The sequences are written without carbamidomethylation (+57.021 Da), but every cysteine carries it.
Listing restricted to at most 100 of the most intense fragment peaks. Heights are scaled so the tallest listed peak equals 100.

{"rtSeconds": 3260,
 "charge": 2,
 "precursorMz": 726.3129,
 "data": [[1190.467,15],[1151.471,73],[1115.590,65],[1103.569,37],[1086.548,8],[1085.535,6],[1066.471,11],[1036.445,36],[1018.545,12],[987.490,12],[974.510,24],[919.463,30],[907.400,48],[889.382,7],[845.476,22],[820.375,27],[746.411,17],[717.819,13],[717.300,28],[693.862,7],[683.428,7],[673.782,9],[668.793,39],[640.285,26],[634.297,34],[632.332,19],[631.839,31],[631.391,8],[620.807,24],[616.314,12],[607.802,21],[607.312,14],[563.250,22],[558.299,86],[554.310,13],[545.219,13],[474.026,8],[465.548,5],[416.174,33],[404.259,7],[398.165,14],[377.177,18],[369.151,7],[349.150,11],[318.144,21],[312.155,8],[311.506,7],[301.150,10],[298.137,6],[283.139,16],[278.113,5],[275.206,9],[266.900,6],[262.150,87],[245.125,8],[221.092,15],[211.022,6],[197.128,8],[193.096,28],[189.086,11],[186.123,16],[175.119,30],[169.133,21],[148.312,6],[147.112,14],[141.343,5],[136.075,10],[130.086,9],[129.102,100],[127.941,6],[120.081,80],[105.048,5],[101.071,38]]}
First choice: DGKDESWAWDSR (confidence 0.99)
Mods: none
Elemental formula: C62H86N18O23
Monoisotopic mass: 1450.6113 Da
Explained intensity: 37%
Backbone bonds with an ion: 11 of 11
Protein match: Ribonuclease (AXG93_1027s1120, A0A176W327)
Residues: 49-60
Neutral mass: 1450.611 Da
Ions assigned: 262.150 = y2+; 1151.471 = y9+; 907.400 = y7+; 668.793 = y11++; 1036.445 = y8+; 634.297 = y5+; 416.174 = b4+; 175.119 = y1+; 717.300 = precursor-H2O++; 820.375 = y6+; 640.285 = y10++; 563.250 = y4+; 377.177 = y3+; 283.139 = b3-H2O+; 1190.467 = b10+; 398.165 = b4-H2O+; 545.219 = b5+; 301.150 = b3+; 245.125 = y2-NH3+; 889.382 = b8+

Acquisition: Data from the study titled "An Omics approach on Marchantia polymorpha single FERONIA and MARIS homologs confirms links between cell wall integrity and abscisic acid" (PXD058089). The sample is from Marchantia polymorpha. Conditions of this sample: run type: fraction series; material: thallus with rhizoids; pooled conditions: Tak-1, Tak-2, Mpfer-1, Mpmri-1; extract: strong cation exchange fractionation; fraction: SCX fraction 7. The proteins underwent trypsin digestion. Fragmentation was carried out by HCD, with Q Exactive Plus as the instrument.